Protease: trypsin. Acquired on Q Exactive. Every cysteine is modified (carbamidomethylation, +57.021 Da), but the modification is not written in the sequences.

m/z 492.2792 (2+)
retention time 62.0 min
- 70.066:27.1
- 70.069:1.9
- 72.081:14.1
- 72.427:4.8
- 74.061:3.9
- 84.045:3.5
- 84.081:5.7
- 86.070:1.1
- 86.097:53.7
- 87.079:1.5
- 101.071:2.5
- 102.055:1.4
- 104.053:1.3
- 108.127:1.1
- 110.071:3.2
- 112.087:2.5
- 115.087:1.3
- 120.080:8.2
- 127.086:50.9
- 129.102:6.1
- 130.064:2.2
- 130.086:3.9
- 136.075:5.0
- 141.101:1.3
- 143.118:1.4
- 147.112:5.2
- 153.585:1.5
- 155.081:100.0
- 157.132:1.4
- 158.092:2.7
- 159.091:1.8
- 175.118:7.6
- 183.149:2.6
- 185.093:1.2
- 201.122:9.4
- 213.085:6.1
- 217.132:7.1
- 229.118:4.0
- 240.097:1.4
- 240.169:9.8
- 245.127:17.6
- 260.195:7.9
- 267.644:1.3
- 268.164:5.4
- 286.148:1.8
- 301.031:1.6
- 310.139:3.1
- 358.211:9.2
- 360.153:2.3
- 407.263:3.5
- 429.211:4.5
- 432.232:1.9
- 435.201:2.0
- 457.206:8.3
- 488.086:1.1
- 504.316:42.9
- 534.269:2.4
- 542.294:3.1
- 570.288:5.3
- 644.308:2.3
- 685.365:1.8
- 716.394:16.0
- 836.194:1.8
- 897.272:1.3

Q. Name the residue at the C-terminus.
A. K, that is, lysine.

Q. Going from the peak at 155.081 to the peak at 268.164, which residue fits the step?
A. Spacing 113.083 -> leucine or isoleucine (L/I), residue mass 113.084.

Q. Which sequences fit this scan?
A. GPIPDPFIK
Match confidence: very strong

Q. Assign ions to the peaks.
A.
70.066	imm(P)
84.081	imm(K-NH3)
86.097	imm(L/I)
120.080	imm(F)
127.086	a2
129.102	y1-H2O
130.086	y1-NH3
147.112	y1
155.081	b2
185.093	internal PD-CO
213.085	internal PD
217.132	internal PF-CO
240.169	a3
245.127	internal PF
260.195	y2
268.164	b3
310.139	internal PDP
358.211	internal PFI
360.153	internal DPF
407.263	y3
457.206	internal PDPF
504.316	y4
570.288	internal PDPFI
716.394	y6

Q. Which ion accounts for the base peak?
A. That's b2 at m/z 155.081, in other words the first 2 residues (GP), charge 1+.

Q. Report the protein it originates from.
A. Cytochrome c-552/4 domain-containing protein (NITMOv2_3615, A0A0K2GHB7), residues 358 to 366.

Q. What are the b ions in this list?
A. b2 and b3.